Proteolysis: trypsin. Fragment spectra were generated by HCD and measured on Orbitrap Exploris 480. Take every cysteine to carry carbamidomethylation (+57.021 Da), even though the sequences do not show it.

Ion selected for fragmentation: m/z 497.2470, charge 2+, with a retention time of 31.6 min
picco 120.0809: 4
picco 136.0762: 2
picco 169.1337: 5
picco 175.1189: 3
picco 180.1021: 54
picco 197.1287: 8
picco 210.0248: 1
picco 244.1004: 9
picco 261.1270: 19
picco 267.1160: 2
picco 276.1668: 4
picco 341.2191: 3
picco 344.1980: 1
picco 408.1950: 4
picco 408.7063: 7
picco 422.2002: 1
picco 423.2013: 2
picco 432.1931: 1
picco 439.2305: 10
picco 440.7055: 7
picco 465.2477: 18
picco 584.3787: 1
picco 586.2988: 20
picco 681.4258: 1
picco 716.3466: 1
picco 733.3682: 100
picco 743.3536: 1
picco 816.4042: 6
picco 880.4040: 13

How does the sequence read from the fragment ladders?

The 2+ precursor ion, m/z 497.2470, has neutral mass 992.479 Da.

From a start of water plus a proton (19.018), the y ions read from the C-terminal end:
y1 175.1189: +156.1011 = R
y2 276.1668: +101.0479 = T
y3 439.2305: +163.0637 = Y
y4 586.2988: +147.0683 = F
y5 733.3682: +147.0694 = F
y6 880.4040: +147.0358 = M(+15.99)
Last y ion to whole peptide (MH+): 113.08 = L/I

b ions in order from the N-terminus, measured from a proton (1.007):
b2 261.1270: +260.1197 = a gap that may be L/I + M(+15.99), or P + Y (this step gives no order)
b3 408.1950: +147.0680 = F

The assignment is LM(ox)FFYTR, and calculation gives its mass as 992.479 Da. Note that the steps do not separate L from I.

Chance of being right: 0.99
Ion assignments: 120.0809 (immonium F); 136.0762 (immonium Y); 175.1189 (y1); 197.1287 (b2-CH4SO); 261.1270 (b2); 276.1668 (y2); 344.1980 (b3-CH4SO); 408.1950 (b3); 408.7063 (y6-CH4SO++); 422.2002 (y3-NH3); 432.1931 (y6-NH3++); 439.2305 (y3); 440.7055 (y6++); 465.2477 (precursor-CH4SO++); 586.2988 (y4); 716.3466 (y5-NH3); 733.3682 (y5); 816.4042 (y6-CH4SO); 880.4040 (y6)